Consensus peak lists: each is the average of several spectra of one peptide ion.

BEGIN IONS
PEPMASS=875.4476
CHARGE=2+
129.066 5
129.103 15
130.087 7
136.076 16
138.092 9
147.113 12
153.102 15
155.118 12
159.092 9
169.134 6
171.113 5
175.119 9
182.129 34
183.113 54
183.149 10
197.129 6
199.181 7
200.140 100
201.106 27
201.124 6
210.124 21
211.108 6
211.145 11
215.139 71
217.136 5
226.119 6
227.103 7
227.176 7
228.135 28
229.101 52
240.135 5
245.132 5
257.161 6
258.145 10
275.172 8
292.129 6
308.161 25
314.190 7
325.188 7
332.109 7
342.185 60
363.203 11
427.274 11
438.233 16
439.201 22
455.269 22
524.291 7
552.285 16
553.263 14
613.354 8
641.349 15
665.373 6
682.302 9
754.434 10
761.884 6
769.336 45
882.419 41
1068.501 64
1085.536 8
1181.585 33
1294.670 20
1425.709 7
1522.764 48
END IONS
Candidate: QVPMLLWLSEDYQK, 99%
Chemical formula: C81H124N18O23S; Monoisotopic mass: 1748.8807 Da; Intensity explained: 78%; Backbone bonds with an ion: 12 of 13; Order taken from the database: Q1-V2
Peak labels: y(1)-H2O at 129.103; y(1)-NH3 at 130.087; imm. Y at 136.076; y(1) at 147.113; imm. W at 159.092; internal-VP-CO at 169.134; internal-LS-H2O at 183.113; internal-VP at 197.129; internal-LL-CO at 199.181; a(2) at 200.140; internal-PM-CO at 201.106; internal-LS at 201.124; b(2)-H2O at 210.124; b(2)-NH3 at 211.108; internal-ML-CO at 217.136; internal-LL at 227.176; b(2) at 228.135; internal-PM at 229.101; internal-ML at 245.132; y(2)-H2O at 257.161; y(2)-NH3 at 258.145; y(2) at 275.172; internal-YQ at 292.129; b(3)-NH3 at 308.161; b(3) at 325.188; internal-SED at 332.109; internal-PML at 342.185; y(3) at 438.233; b(4)-NH3 at 439.201; internal-PMLL at 455.269; b(5)-NH3 at 552.285; y(4) at 553.263; internal-PMLLW at 641.349; b(6)-NH3 at 665.373; y(5) at 682.302; internal-PMLLWL at 754.434; y(12)^2 at 761.884; y(6) at 769.336; y(7) at 882.419; y(8) at 1068.501; y(9) at 1181.585; y(10) at 1294.670; y(11) at 1425.709; y(12) at 1522.764

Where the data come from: In terms of species, the sample is from Escherichia coli. The experiment used HCD for fragmentation.